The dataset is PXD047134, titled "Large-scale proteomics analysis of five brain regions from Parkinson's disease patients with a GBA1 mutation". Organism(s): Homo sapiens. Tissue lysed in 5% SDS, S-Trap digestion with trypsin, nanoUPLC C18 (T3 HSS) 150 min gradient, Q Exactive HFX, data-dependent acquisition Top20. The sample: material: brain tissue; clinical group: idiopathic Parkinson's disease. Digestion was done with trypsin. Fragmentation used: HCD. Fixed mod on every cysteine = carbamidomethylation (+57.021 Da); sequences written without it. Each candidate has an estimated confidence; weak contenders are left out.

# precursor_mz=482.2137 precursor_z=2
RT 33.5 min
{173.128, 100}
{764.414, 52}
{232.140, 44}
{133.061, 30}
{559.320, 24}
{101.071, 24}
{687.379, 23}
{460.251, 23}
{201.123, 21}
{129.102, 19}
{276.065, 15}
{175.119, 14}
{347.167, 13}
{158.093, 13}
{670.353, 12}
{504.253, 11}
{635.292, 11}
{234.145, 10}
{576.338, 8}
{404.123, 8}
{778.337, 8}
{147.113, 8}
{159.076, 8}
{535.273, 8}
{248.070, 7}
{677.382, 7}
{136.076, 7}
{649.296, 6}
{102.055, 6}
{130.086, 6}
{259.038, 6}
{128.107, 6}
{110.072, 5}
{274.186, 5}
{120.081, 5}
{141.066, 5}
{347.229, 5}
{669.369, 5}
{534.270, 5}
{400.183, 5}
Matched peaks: y1 175.12 | y2 274.19 | y4 534.27 | y5 649.30 | y6 778.34 | a2 158.09 | immonium E 102.06
Interpretation: NAEDMEVR
Confidence: 90%
Explained intensity: 10%
Bond coverage: 5 of 7
Another precursor seems to contribute: DCQVIDGR, charge 2, m/z 481.72; its peaks: y2 232.14 | b2 276.07 | y3 347.17 | b3 404.12 | y4 460.25 | y5 559.32 | y6 687.38